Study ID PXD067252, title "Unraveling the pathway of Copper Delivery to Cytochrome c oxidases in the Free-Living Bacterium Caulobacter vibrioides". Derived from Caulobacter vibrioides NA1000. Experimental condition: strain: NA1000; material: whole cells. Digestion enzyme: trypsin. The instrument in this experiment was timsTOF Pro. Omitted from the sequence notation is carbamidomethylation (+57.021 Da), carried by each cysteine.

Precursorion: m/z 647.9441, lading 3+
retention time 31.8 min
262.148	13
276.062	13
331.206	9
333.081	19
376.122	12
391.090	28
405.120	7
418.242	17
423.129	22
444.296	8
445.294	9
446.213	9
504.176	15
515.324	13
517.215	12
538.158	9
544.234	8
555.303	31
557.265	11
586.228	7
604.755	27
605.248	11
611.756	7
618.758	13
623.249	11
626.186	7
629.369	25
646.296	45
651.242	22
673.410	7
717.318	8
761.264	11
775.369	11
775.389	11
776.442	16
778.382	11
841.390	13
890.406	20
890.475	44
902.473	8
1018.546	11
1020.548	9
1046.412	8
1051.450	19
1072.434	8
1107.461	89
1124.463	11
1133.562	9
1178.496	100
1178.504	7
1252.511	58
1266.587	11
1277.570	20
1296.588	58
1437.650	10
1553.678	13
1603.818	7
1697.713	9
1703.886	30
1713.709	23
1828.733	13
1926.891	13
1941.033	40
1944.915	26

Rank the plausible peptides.
LDCDFIAGCDGYHGVSR
Confidence in the match: 99%

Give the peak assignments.
262.148 [y2], 391.090 [internal DCD], 418.242 [y4], 504.176 [b4], 517.215 [y9-NH3++], 538.158 [internal DCDF], 555.303 [y5], 623.249 [a5], 646.296 [y12++], 651.242 [b5], 775.389 [y7], 890.406 [y8], 1107.461 [y10], 1178.504 [y11], 1553.678 [y14], 1713.709 [y15], 1828.733 [y16]

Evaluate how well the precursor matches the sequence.
The mass error is -2.1 ppm, as the calculated m/z is 647.9455.

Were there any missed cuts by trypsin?
No site was missed.

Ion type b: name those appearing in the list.
b4 and b5.

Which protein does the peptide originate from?
4-hydroxybenzoate 3-monooxygenase (CCNA_02487, A0A0H3CAS6), residues 165 to 181.